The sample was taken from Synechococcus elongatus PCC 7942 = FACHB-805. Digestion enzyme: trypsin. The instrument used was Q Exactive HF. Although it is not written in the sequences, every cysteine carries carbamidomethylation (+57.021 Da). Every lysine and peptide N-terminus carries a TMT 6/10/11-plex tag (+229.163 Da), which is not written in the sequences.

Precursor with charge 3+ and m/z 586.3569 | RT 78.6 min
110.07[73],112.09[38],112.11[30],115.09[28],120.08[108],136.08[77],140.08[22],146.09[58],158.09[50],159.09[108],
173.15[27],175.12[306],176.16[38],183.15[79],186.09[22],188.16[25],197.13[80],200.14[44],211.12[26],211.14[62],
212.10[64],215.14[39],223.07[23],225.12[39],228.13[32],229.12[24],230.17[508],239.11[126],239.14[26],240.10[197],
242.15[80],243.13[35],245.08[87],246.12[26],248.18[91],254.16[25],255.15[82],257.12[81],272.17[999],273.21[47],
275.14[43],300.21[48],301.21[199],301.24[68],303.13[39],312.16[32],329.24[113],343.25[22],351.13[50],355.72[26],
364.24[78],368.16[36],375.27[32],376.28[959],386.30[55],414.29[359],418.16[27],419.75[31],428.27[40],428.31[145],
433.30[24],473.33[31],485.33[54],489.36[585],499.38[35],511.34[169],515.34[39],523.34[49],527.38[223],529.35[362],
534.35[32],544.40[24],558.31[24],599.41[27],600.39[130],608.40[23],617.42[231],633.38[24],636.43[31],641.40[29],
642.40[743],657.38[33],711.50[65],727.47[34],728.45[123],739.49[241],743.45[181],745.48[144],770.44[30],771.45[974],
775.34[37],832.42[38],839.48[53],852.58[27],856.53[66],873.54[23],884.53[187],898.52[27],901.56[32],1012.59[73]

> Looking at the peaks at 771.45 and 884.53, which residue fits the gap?
The interval measures 113.08 and matches leucine or isoleucine (L/I), residue mass 113.08.

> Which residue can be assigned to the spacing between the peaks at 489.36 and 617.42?
With a residue mass of 128.06, glutamine (Q) matches the gap of 128.06.

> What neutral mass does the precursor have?
Using (m/z − 1.00728) × 3, the mass is 1756.049 Da.

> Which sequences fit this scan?
ALIDELQQQLK
Estimated probability: 0.99
Next best: nothing close

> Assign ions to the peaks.
215.14	int EL-CO
225.12	int EL-H2O
229.12	int ID
230.17	whole tag
242.15	int LQ
243.13	int EL
245.08	int DE
257.12	int QQ
273.21	a1
301.21	b1
376.28	y1
386.30	a2
414.29	b2
489.36	y2
499.38	a3
527.38	b3
599.41	y3-H2O
600.39	y3-NH3
617.42	y3
642.40	b4
727.47	y4-H2O
728.45	y4-NH3
743.45	a5
745.48	y4
771.45	b5
873.54	y5
884.53	b6
1012.59	b7
Likely also present: VVTPLLESWDDPR [z=3] - y1 175.12, y2 272.17, b2 428.31, b3 529.35, b5 739.49, y6 775.34, b6 852.58